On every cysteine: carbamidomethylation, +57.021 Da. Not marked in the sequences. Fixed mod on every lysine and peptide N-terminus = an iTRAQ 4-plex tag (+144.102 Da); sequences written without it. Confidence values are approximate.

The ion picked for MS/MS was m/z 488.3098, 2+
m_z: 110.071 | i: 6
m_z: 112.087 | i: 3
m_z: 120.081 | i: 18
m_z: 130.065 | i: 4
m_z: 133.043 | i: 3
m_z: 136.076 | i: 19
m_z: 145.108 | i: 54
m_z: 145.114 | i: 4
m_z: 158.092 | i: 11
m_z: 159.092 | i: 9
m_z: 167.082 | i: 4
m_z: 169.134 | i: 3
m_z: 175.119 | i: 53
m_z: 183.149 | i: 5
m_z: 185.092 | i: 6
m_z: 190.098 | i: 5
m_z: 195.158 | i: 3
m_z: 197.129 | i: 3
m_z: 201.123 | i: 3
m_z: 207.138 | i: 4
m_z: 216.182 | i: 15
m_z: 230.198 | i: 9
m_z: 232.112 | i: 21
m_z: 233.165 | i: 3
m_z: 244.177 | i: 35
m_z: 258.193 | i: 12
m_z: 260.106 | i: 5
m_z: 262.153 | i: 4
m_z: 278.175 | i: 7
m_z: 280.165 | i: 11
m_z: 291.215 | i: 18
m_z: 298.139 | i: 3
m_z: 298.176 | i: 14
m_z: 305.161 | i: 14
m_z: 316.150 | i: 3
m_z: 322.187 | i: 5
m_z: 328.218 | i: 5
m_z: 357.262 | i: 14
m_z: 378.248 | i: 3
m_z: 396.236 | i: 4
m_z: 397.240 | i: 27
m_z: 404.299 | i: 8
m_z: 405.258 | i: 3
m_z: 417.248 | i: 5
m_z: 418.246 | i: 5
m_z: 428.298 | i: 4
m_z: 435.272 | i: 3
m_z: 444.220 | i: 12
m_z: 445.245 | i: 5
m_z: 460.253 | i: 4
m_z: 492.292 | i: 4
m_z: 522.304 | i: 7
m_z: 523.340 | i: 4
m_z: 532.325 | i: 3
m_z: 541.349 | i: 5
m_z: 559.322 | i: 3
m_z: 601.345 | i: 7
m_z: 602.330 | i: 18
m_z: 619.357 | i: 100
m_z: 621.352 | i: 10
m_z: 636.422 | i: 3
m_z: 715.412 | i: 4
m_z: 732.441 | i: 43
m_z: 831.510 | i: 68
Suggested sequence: VIPSLFR
Estimated probability: 99%
Theoretical neutral mass: 974.6035 Da
Matched intensity: 59%
Cleavages seen: 6 of 6
Neutral mass: 974.605 Da
Matched peaks: 112.087 imm. R-17, 120.081 imm. F, 145.108 cleaved tag, 158.092 y1-17, 167.082 int PS-18, 175.119 y1, 185.092 int PS, 201.123 int SL, 216.182 a1, 244.177 b1, 280.165 int IPS-18, 298.176 int IPS, 305.161 y2-17, 322.187 y2, 357.262 b2, 418.246 y3-17, 435.272 y3, 445.245 int PSLF, 522.304 y4, 523.340 b4-18, 541.349 b4, 601.345 y5-18, 602.330 y5-17, 619.357 y5, 636.422 b5-18, 715.412 y6-17, 732.441 y6

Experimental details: The sample was taken from Mus musculus. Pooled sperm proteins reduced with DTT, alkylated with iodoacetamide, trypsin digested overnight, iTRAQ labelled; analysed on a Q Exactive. Sample conditions: material: sperm; itraq mix: Cmtm4 knockout and wild type. Enzyme used for proteolysis: trypsin. Which instrument? Q Exactive.